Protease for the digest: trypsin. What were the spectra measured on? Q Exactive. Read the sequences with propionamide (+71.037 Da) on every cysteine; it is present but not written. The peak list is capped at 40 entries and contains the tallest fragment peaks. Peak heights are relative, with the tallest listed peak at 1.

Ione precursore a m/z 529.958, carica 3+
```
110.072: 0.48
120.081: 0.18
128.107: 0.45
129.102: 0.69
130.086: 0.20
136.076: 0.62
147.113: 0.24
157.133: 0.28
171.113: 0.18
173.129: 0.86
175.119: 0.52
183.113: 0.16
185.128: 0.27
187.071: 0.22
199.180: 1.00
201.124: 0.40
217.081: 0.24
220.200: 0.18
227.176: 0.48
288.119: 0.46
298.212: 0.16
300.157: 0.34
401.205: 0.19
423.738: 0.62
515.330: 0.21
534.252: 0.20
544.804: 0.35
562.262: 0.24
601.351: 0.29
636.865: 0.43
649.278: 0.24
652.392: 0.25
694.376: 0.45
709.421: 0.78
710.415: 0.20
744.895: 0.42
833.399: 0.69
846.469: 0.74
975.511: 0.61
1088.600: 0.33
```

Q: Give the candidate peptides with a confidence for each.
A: VTDALLEHGHQVLR
Match confidence: 0.99

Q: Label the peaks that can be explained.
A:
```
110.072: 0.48 [H immonium]
120.081: 0.18 [unassigned]
128.107: 0.45 [unassigned]
129.102: 0.69 [unassigned]
130.086: 0.20 [unassigned]
136.076: 0.62 [unassigned]
147.113: 0.24 [unassigned]
157.133: 0.28 [internal AL-CO]
171.113: 0.18 [unassigned]
173.129: 0.86 [a2]
175.119: 0.52 [y1]
183.113: 0.16 [b2-H2O]
185.128: 0.27 [internal AL]
187.071: 0.22 [internal DA]
199.180: 1.00 [internal LL-CO]
201.124: 0.40 [b2]
217.081: 0.24 [internal TD]
220.200: 0.18 [unassigned]
227.176: 0.48 [internal LL]
288.119: 0.46 [internal TDA]
298.212: 0.16 [internal ALL]
300.157: 0.34 [internal DAL]
401.205: 0.19 [internal TDAL]
423.738: 0.62 [y7++]
515.330: 0.21 [y4]
534.252: 0.20 [unassigned]
544.804: 0.35 [y9++]
562.262: 0.24 [unassigned]
601.351: 0.29 [y10++]
636.865: 0.43 [y11++]
649.278: 0.24 [unassigned]
652.392: 0.25 [y5]
694.376: 0.45 [y12++]
709.421: 0.78 [y6]
710.415: 0.20 [unassigned]
744.895: 0.42 [y13++]
833.399: 0.69 [unassigned]
846.469: 0.74 [y7]
975.511: 0.61 [y8]
1088.600: 0.33 [y9]
```

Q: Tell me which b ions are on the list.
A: b2.

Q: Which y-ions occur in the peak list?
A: y1, y4, y5, y6, y7, y8, y9, y10, y11, y12 and y13.

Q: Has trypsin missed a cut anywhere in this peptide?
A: Missed sites: 0.